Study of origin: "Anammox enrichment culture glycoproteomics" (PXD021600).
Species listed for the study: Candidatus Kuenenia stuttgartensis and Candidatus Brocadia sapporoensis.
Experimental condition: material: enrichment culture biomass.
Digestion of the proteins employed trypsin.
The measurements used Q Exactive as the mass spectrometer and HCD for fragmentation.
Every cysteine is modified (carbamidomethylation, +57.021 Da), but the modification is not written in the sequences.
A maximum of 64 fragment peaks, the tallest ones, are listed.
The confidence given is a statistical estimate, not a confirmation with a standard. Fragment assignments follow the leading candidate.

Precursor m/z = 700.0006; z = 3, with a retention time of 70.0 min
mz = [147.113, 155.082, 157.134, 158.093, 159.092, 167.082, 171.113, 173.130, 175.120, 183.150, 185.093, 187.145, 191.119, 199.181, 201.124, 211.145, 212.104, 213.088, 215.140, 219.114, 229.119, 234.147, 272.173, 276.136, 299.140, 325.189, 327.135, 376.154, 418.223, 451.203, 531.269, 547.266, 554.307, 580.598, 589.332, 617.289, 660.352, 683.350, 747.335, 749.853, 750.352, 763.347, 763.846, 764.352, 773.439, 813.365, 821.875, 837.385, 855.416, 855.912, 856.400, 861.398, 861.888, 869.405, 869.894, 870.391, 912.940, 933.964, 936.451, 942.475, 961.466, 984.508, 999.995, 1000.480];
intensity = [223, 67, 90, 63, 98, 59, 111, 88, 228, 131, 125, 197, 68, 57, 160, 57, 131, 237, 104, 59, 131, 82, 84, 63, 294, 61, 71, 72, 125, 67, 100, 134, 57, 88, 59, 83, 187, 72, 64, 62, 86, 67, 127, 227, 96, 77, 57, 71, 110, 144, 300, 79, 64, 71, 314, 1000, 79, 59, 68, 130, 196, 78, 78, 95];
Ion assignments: 175.120 -> y1 +R; 418.223 -> y3 +GW; 547.266 -> y4 +E; 660.352 -> y5 +L; 773.439 -> y6 +L; 327.135 -> b2 +YY; 869.405 -> b15(2+); 158.093 -> y1-NH3; 299.140 -> a2; 159.092 -> immonium W
Best match: YYQAYHSSNPNLLEGWR (confident)
PTMs: none
Calculated monoisotopic mass: 2096.9704 Da
Precursor mass error: +4.5 ppm
Explained intensity: 17%
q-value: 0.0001